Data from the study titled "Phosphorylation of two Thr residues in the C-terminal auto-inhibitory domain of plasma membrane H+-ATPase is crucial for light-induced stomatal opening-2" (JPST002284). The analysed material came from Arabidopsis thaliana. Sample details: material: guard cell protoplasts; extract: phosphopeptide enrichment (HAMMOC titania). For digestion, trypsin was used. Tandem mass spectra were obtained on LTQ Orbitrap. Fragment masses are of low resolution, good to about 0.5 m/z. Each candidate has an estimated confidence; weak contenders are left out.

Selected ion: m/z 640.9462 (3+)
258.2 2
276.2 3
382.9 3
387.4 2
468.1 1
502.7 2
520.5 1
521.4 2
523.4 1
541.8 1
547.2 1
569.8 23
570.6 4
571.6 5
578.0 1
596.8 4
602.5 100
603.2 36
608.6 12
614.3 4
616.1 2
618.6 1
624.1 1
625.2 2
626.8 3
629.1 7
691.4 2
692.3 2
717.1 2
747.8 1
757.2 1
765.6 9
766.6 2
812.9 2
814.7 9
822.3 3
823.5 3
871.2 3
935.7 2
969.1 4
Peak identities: 276.2: y2+, 969.1: y7+, 569.8: y9++, 626.8: y10++, 691.4: y11++, 258.2: y2-H2O+, 871.2: y7-H3PO4+, 521.4: y9-H3PO4++, 814.7: b14-H2O++, 765.6: b13++ or b7-NH3+, 608.6: p-H3PO4+++
Interpretation: QAVKIELGLS(ph)S(ph)DEDEK, firm
PTMs: phosphorylation on S10 and phosphorylation on S11
Monoisotopic mass: 1919.8166 Da
Explained intensity: 27%
Backbone bonds with an ion: 5 of 15
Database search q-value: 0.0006